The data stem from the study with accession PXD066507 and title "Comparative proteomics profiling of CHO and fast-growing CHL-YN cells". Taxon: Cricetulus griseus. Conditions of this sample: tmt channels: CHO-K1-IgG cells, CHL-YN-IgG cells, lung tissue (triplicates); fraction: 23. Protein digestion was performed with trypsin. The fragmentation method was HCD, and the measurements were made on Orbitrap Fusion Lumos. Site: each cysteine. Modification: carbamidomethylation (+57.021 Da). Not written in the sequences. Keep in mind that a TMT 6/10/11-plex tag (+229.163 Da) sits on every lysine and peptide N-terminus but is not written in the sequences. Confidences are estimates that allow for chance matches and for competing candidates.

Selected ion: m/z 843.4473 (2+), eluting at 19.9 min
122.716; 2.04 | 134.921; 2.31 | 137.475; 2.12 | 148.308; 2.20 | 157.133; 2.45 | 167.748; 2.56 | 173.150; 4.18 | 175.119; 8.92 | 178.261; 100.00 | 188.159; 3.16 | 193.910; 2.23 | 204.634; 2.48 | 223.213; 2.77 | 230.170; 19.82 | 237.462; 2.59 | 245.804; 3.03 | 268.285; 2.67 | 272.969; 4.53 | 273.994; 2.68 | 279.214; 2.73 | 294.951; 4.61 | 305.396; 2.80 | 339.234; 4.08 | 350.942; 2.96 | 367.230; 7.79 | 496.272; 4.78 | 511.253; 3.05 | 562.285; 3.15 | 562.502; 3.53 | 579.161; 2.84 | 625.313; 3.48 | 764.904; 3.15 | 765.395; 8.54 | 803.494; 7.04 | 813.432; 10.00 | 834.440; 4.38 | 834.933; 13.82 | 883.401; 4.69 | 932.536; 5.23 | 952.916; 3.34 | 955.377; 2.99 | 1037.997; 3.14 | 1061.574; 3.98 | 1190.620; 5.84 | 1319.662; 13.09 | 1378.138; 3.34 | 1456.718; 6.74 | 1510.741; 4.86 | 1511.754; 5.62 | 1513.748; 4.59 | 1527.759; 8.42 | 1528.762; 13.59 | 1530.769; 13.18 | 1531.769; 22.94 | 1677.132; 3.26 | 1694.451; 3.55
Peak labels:
* 175.119 = y1
* 230.170 = cleaved tag
* 339.234 = a1
* 367.230 = b1
* 496.272 = b2
* 625.313 = b3
* 803.494 = y5
* 834.440 = prec-18(2+)
* 834.933 = prec-17(2+)
* 883.401 = b5
* 932.536 = y6
* 1061.574 = y7
* 1190.620 = y8
* 1319.662 = y9
Peptide: HEEEEAKAER
Estimated confidence: 0.99
Modified residues: only the fixed ones; Monoisotopic mass: 1684.8786 Da; Matched intensity: 27%; Bonds covered: 6 of 9; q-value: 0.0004; Protein: Proteasome subunit alpha type (Psma4, G3H0C2); Precursor neutral mass: 1684.880 Da; Order not shown by the fragments: A6-E9